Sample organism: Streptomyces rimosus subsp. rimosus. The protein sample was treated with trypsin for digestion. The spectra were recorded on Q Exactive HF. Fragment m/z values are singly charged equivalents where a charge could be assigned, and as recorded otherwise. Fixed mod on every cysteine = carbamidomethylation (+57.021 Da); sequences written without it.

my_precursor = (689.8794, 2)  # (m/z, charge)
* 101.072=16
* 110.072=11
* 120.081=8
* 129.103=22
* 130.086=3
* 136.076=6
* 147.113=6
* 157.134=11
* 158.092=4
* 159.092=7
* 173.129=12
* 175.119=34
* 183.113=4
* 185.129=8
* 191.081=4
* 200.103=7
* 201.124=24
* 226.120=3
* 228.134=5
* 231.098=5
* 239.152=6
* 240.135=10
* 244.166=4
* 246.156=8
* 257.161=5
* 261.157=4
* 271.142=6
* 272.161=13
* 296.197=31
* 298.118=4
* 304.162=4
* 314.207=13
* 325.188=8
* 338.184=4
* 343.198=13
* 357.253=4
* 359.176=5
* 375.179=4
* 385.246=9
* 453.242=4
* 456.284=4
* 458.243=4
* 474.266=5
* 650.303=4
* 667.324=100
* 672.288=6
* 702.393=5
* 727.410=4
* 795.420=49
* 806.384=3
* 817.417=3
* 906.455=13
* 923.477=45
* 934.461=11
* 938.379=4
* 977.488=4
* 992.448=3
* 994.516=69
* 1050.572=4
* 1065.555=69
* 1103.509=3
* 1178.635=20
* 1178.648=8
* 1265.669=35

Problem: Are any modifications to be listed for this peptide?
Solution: No, none to report.

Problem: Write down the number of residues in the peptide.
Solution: The peptide has 12 residues.

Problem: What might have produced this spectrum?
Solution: LSLAAQKPTMYR
Certainty: 99%

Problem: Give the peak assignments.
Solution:
175.119,y1
338.184,y2
667.324,y5
795.420,y6
923.477,y7
994.516,y8
1065.555,y9
1178.635,y10
1265.669,y11
201.124,b2
314.207,b3
385.246,b4
456.284,b5
158.092,y1-17
650.303,y5-17
906.455,y7-17
453.242,y7-18^2+
977.488,y8-17
183.113,b2-18
296.197,b3-18
173.129,a2
357.253,a4
157.134,LA-28 internal
185.129,LA internal
200.103,AQ internal
257.161,QK internal
271.142,AAQ internal
272.161,SLA internal
343.198,SLAA internal
458.243,KPTM internal
101.072,imm(Q)
136.076,imm(Y)

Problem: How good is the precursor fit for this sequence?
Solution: The calculated m/z comes out at 689.8792, for an error of +0.3 ppm.

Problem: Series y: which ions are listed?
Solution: y1, y2, y5, y6, y7, y8, y9, y10 and y11.

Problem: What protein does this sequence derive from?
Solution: V8-like Glu-specific endopeptidase (SRIMR7_10225, A0ABY3YWU0), residues 322 to 333.